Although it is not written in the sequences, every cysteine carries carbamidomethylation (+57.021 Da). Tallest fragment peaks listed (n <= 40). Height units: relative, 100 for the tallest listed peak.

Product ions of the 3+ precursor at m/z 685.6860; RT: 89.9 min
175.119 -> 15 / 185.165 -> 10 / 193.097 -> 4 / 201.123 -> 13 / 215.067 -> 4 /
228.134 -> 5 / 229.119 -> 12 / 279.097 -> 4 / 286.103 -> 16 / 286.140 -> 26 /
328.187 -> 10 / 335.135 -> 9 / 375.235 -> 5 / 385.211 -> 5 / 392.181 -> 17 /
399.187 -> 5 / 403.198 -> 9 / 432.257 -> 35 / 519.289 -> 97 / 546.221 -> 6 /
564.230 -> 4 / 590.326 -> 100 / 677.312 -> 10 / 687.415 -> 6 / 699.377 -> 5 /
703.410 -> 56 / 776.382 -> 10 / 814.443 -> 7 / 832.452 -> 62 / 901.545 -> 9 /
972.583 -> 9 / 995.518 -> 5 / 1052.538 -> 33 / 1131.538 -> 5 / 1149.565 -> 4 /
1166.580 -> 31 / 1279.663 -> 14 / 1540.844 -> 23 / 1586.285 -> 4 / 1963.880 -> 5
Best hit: GDLYDLVLNGYELASGSIR, 0.70; or GDLYDLVLNGYEIASGSIR, 0.25
Neutral mass: 2054.036 Da
Interpreted peaks under the best match: y1 = 175.119; SI internal = 201.123; LN internal = 228.134; DL internal = 229.119; YD internal = 279.097; b3 = 286.140; DLV internal = 328.187; NGY internal = 335.135; y3 = 375.235; DLY internal = 392.181; y4 = 432.257; y5 = 519.289; b5-H2O = 546.221; b5 = 564.230; y6 = 590.326; b6 = 677.312; y7 = 703.410; b7 = 776.382; y8-H2O = 814.443; y8 = 832.452; y9 = 995.518; y10 = 1052.538; y11 = 1166.580; y12 = 1279.663

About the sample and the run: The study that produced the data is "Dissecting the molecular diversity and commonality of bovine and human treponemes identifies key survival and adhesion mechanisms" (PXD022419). Sample conditions: organism: Treponema phagedenis; material: cell pellet. Enzyme used for proteolysis: trypsin. Note that the instrument was Q Exactive.